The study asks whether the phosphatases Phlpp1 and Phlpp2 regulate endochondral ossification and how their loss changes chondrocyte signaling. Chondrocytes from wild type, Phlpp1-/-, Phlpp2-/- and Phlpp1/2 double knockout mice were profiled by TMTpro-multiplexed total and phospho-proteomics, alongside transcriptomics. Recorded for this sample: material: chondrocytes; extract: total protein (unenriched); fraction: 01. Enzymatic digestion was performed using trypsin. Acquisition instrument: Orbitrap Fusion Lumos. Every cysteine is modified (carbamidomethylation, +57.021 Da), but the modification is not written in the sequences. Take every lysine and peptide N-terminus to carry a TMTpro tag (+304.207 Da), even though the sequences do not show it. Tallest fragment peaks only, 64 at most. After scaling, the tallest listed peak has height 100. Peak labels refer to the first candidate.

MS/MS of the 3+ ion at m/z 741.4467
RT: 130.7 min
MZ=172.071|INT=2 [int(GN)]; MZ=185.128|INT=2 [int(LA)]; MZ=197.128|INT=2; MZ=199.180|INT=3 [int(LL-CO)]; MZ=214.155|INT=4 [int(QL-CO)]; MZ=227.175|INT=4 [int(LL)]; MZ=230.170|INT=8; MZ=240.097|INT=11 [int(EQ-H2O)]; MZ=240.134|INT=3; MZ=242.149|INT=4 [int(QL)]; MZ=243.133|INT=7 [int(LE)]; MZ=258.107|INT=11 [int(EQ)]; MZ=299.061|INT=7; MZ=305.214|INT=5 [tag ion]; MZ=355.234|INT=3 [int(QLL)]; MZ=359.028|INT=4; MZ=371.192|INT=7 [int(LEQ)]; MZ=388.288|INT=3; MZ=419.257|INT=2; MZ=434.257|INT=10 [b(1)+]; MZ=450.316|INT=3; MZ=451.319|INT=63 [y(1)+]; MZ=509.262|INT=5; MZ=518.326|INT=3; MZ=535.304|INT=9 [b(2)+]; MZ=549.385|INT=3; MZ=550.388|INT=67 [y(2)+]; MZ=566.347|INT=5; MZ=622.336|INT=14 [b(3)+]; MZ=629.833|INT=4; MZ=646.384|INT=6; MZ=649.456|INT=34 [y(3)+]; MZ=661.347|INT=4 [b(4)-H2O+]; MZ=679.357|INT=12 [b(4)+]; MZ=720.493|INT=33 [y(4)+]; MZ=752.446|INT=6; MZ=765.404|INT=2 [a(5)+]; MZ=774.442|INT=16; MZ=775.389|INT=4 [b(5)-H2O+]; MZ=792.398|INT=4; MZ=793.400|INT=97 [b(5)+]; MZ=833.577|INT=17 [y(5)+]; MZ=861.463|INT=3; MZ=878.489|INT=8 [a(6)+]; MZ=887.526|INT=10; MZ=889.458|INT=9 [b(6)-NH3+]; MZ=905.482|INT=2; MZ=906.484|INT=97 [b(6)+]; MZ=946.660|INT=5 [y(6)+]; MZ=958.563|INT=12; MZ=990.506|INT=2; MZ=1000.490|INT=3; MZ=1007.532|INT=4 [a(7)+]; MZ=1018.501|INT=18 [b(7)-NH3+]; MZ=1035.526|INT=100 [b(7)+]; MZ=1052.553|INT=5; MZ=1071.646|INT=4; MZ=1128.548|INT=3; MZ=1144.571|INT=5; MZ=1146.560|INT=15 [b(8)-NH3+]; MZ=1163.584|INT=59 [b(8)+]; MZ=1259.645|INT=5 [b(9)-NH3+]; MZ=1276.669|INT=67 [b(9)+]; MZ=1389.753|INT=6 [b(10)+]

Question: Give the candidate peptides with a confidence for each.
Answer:
1) ETSGNLEQLLLAVVK (99%)

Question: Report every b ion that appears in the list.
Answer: b1, b2, b3, b4, b5, b6, b7, b8, b9 and b10.

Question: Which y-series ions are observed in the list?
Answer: y1, y2, y3, y4, y5 and y6.

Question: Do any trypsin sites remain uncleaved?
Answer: The peptide contains none.